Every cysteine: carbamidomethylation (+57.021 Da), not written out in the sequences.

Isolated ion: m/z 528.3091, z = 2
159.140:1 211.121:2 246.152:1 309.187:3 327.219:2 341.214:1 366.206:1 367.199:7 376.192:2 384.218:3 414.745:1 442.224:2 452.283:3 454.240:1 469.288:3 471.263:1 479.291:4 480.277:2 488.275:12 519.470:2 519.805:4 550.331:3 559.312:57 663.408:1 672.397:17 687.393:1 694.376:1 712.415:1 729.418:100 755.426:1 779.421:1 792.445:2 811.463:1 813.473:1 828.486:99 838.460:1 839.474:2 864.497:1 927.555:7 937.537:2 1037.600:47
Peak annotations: {"246.15": "y2 +AR", "488.28": "y4 +IE", "559.31": "y5 +A", "672.40": "y6 +I", "729.42": "y7 +G", "828.49": "y8 +V", "414.75": "y8++", "927.56": "y9 +V", "384.22": "b4", "811.46": "y8-NH3", "309.19": "b3-H2O", "366.21": "b4-H2O", "367.20": "b4-NH3", "479.29": "b5-H2O", "480.28": "b5-NH3", "550.33": "b6-H2O", "663.41": "b7-H2O", "792.45": "b8-H2O", "341.21": "internal VGIA"}
Call: QVVGIAIEAR, high
Modifications: none
Calculated monoisotopic mass: 1054.6135 Da
Error: -9.3 ppm
Cleavages seen: 7 of 9
Source protein: 26S proteasome regulatory subunit RPN2 (PDIGIT_LOCUS9031, A0A9W4XLF8)
Location: 226-235
Organism: Periconia digitata
Stretches of unproven order: I7-E8, A9-R10

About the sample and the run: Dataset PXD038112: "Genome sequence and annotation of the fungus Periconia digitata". This one is from Periconia digitata. Experimental condition: strain: Y3 (CNCM I-4278); material: mycelium. The proteins had been digested by trypsin. Instrument: timsTOF Pro.